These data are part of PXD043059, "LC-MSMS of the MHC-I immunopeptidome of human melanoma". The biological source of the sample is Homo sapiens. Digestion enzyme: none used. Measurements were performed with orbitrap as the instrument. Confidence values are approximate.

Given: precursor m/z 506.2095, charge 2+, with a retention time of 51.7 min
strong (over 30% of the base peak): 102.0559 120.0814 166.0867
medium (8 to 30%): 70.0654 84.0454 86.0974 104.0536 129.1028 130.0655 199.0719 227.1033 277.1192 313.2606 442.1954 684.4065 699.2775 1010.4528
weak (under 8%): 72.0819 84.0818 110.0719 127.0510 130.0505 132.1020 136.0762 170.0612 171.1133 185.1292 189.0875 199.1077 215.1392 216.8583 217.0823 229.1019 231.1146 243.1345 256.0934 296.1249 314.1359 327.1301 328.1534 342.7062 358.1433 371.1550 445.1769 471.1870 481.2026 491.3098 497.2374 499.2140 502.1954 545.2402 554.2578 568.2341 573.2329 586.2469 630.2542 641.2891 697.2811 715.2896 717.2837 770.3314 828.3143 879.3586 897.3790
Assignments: 166.09 = y(1), 229.10 = b(2), 358.14 = b(3), 445.18 = b(4), 502.20 = b(5), 573.23 = b(6), 630.25 = b(7), 717.28 = b(8), 277.12 = y(2)-H2O, 699.28 = b(8)-H2O, 828.31 = b(9)-H2O, 545.24 = a(6), 189.09 = int. ES-CO, 199.07 = int. ES-H2O, 199.11 = int. PE-CO, 217.08 = int. ES, 227.10 = int. PE, 296.12 = int. PES-H2O, 314.14 = int. PES, 371.16 = int. PESG, 442.20 = int. PESGA, 499.21 = int. PESGAG, 70.07 = imm P, 84.05 = imm E-H2O, 102.06 = imm E, 104.05 = imm M, 120.08 = imm F
Call: MPESGAGSEF
Confidence: 0.99
Mods: none | Chemical formula: C42H62N10O17S | Monoisotopic mass: 1010.4015 Da | Backbone bonds with an ion: 8 of 9 | Source protein: General transcription factor IIF subunit 1 (GTF2F1, P35269) | Protein positions: 62-71 | Observed mass: 1010.404 Da | Residues whose order the peaks leave open: M1-P2